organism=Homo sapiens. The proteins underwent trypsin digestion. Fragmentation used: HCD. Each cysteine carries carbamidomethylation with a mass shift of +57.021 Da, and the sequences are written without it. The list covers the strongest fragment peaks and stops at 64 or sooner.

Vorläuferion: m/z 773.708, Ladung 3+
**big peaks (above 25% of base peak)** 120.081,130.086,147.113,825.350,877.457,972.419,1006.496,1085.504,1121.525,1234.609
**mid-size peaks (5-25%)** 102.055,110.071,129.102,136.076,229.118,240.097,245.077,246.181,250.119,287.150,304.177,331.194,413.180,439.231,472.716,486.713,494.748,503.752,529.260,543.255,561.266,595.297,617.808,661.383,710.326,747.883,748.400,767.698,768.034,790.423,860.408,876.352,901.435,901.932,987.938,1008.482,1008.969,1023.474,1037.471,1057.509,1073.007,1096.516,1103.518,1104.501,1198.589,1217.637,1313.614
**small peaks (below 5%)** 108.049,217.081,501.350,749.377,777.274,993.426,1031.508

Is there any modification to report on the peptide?
Modifications to report: none.

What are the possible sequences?
FRYQDDFLLDESECRVVK
Probability correct: 0.99

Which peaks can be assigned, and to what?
{"102.06": "E immonium", "120.08": "F immonium", "129.10": "y1-H2O", "130.09": "y1-NH3", "136.08": "Y immonium", "147.11": "y1", "217.08": "int ES", "229.12": "int LD", "245.08": "int DE", "246.18": "y2", "287.15": "b2-NH3", "304.18": "b2", "331.19": "y5++", "413.18": "b6++", "439.23": "y7++", "486.71": "b7++", "494.75": "y8-H2O++", "501.35": "y4", "503.75": "y8++", "543.26": "b8++", "561.27": "y9++", "595.30": "b4", "617.81": "y10++", "661.38": "y5", "710.33": "b5", "747.88": "y12++", "767.70": "p-H2O+++", "768.03": "p-NH3+++", "790.42": "y6", "825.35": "b6", "877.46": "y7", "972.42": "b7", "987.94": "b15++", "1006.50": "y8", "1037.47": "b16++", "1057.51": "a8", "1085.50": "b8", "1103.52": "y9-H2O", "1104.50": "y9-NH3", "1121.53": "y9", "1198.59": "b9", "1234.61": "y10", "1313.61": "b10"}

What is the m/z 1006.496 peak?
m/z 1006.496 is labelled y8, which refers to the last 8 residues (ESECRVVK), charge 1+.

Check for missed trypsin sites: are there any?
Yes, 2; the enzyme did not cut after R2 and R15.